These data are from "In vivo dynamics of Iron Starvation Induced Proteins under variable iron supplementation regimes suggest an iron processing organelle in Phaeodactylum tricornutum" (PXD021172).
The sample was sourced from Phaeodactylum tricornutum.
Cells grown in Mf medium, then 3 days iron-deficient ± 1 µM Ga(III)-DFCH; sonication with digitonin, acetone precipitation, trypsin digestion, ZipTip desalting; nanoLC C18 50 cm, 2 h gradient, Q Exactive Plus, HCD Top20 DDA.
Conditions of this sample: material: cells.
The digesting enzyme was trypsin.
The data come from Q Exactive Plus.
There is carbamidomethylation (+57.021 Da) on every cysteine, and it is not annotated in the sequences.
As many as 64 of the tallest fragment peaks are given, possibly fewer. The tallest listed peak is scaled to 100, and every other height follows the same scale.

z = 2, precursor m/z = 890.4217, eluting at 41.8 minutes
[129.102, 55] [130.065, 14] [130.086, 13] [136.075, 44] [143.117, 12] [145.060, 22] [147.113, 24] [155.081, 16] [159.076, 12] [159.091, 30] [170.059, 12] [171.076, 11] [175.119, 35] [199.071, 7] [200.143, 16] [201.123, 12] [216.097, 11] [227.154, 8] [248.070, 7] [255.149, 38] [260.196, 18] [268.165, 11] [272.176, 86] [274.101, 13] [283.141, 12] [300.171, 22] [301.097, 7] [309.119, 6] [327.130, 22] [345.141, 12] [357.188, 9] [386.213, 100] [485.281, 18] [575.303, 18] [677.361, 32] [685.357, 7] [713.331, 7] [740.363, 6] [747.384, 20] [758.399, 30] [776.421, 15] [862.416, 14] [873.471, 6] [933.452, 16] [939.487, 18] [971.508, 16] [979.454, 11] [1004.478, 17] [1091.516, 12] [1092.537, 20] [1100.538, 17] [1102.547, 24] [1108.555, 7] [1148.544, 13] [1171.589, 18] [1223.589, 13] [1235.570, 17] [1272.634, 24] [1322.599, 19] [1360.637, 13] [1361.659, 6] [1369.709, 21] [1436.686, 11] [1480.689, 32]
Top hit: WLGTSSGSAADATAEDIK (99%)
PTMs: none
Precursor mass error: -1.9 ppm
Explained intensity: 37%
Bond coverage: 13 of 17
Source protein: Regulatory proteasome non-atpase subunit 3 (RPN3, B7FPP8)
Residues: 66-83
Organism: Phaeodactylum tricornutum
Order taken from the database: W1-L2, A12-T13, A14-D16
Identified fragments:
[129.102, 55](y1-H2O+) [130.065, 14](unknown) [130.086, 13](y1-NH3+) [136.075, 44](unknown) [143.117, 12](unknown) [145.060, 22](unknown) [147.113, 24](y1+) [155.081, 16](unknown) [159.076, 12](unknown) [159.091, 30](imm W) [170.059, 12](unknown) [171.076, 11](unknown) [175.119, 35](unknown) [199.071, 7](unknown) [200.143, 16](unknown) [201.123, 12](unknown) [216.097, 11](internal-GSA) [227.154, 8](unknown) [248.070, 7](unknown) [255.149, 38](unknown) [260.196, 18](y2+) [268.165, 11](unknown) [272.176, 86](a2+) [274.101, 13](unknown) [283.141, 12](unknown) [300.171, 22](b2+) [301.097, 7](unknown) [309.119, 6](unknown) [327.130, 22](unknown) [345.141, 12](internal-SAAD) [357.188, 9](b3+) [386.213, 100](unknown) [485.281, 18](unknown) [575.303, 18](y5+) [677.361, 32](unknown) [685.357, 7](unknown) [713.331, 7](unknown) [740.363, 6](unknown) [747.384, 20](y7+) [758.399, 30](unknown) [776.421, 15](unknown) [862.416, 14](y8+) [873.471, 6](unknown) [933.452, 16](y9+) [939.487, 18](unknown) [971.508, 16](unknown) [979.454, 11](unknown) [1004.478, 17](y10+) [1091.516, 12](y11+) [1092.537, 20](unknown) [1100.538, 17](unknown) [1102.547, 24](unknown) [1108.555, 7](unknown) [1148.544, 13](y12+) [1171.589, 18](unknown) [1223.589, 13](unknown) [1235.570, 17](y13+) [1272.634, 24](unknown) [1322.599, 19](y14+) [1360.637, 13](unknown) [1361.659, 6](unknown) [1369.709, 21](unknown) [1436.686, 11](unknown) [1480.689, 32](y16+)